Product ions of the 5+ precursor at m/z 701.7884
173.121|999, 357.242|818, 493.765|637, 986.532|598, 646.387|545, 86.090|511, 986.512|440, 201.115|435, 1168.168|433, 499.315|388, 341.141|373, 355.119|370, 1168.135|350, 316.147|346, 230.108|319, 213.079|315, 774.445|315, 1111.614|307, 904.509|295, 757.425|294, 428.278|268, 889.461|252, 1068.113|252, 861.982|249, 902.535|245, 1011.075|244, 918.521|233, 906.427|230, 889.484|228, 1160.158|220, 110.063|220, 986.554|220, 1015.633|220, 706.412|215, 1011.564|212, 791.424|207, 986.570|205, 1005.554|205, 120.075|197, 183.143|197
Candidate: SLDPSNLEHLITPLVTIGHIALLAPDQFAAPLK [90%]
Chemical formula: C162H262N40O46; Calculated monoisotopic mass: 3503.9392 Da; Precursor mass error: -9.6 ppm; Share of listed intensity explained: 41%; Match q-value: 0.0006; From protein: Sister chromatid cohesion protein PDS5 homolog B (PDS5B, Q9NTI5); Protein positions: 754-786; Stretches of unproven order: S1-D3, P4-A21, L23-A24, P31-K33
Explained peaks:
b(3) 316.147
int PDQ 341.141
y(3) 357.242
y(4) 428.278
y(9)++ 493.765
y(5) 499.315
y(6) 646.387
y(7)-NH3 757.425
y(7) 774.445
y(8) 889.484
y(9) 986.532
b(21)++ 1111.614
b(22)++ 1168.168

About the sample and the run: This sample is of Homo sapiens origin. Conditions of this sample: strain: induced pluripotent stem cell line 606A1, passage 46; material: cell lysate. Enzymatic digestion was performed using trypsin. The instrument in this experiment was TripleTOF 5600.